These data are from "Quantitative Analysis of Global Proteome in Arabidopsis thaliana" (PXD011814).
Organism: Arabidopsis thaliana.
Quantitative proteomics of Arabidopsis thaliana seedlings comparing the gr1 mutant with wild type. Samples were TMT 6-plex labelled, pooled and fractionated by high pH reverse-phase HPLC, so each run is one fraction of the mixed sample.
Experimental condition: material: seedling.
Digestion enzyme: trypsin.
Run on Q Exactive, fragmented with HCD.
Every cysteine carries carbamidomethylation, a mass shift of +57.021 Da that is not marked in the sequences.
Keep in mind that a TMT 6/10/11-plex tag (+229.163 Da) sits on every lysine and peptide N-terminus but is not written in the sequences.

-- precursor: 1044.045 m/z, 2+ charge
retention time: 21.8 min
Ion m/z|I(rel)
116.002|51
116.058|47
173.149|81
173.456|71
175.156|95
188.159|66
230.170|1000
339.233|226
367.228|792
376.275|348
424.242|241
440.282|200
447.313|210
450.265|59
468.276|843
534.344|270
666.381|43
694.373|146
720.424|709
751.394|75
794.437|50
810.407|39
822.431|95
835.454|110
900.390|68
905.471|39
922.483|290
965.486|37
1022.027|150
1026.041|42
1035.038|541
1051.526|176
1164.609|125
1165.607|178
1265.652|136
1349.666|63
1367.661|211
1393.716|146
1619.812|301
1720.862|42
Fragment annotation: 376.28 = y1+, 447.31 = y2+, 534.34 = y3+, 720.42 = y4+, 835.45 = y5+, 922.48 = y6+, 1051.53 = y7+, 1164.61 = y8+, 1265.65 = y9+, 1393.72 = y11+, 1619.81 = y13+, 810.41 = y13++, 1720.86 = y14+, 367.23 = b1+, 468.28 = b2+, 694.37 = b4+, 751.39 = b5+, 822.43 = b6+, 1165.61 = b9+, 1367.66 = b11+, 450.27 = b2-H2O+, 905.47 = b7-H2O+, 339.23 = a1+, 440.28 = a2+, 666.38 = a4+, 794.44 = a6+, 1035.04 = parent-H2O++, 230.17 = whole tag
Putative peptide: HTPEGATLESDWSAK (near certain)
Calculated monoisotopic mass: 2086.0737 Da
Precursor neutral mass: 2086.075 Da
Stretches of unproven order: P3-E4